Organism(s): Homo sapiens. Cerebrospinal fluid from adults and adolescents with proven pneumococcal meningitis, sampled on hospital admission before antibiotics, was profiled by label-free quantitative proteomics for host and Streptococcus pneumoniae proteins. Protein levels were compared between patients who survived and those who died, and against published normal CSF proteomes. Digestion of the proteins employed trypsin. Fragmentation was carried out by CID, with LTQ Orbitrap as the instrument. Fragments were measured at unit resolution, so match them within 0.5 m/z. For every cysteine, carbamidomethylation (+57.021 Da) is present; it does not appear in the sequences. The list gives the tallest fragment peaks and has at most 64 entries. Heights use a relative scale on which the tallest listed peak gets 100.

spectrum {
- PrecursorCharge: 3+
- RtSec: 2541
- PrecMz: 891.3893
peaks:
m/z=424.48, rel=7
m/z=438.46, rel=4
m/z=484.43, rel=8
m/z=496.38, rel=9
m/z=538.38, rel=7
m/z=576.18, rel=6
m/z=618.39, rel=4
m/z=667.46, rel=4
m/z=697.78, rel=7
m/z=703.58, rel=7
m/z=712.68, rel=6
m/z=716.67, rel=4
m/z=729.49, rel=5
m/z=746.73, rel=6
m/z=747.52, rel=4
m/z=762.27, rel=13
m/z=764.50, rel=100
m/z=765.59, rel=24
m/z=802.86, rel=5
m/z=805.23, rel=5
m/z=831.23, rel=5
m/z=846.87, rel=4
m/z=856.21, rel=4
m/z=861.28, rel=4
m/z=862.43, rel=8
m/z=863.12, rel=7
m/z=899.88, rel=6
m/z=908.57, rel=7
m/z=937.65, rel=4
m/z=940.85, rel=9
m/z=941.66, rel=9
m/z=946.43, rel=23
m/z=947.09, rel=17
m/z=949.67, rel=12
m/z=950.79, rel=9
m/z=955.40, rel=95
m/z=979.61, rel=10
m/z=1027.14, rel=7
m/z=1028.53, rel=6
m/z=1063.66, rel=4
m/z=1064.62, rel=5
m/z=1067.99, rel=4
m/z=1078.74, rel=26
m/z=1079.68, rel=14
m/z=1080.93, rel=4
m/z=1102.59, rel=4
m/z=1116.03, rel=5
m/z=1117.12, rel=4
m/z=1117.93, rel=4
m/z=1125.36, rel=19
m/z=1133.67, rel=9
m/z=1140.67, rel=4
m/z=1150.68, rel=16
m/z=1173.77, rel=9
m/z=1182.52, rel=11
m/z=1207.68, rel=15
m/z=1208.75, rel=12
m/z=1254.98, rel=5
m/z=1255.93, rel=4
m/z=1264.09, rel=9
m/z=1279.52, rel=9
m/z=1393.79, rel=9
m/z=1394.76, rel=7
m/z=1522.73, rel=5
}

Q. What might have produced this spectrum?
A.
1) KGFYPSDIAVEWESNGQPENNYK (0.99)

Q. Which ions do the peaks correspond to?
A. y6 764.50; b17++ 955.40; b10 1078.74; y6 iso1 765.59; b20++ 1125.36; y10 1150.68; b11 1207.68; b10 iso1 1079.68; b13++ 762.27; y8 949.67; b11 iso1 1208.75; b21++ 1182.52; b9 979.61; b12 1393.79; y10-NH3 1133.67; y8 iso1 950.79; y11 1279.52; b4 496.38; b15++ 862.43; y4 538.38; b12 iso1 1394.76; b8 908.57; b13 1522.73; y9 1063.66; y5 667.46

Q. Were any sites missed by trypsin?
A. Yes: after K1 (1 in all).

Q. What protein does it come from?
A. Immunoglobulin gamma-1 heavy chain (P0DOX5), residues 372 to 394; the same sequence is also encoded elsewhere (other genes: 2).

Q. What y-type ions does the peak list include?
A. y4, y5, y6, y8, y9, y10 and y11.

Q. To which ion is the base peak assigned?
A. m/z 764.50 is labelled y6, which refers to the last 6 residues (PENNYK), charge 1+.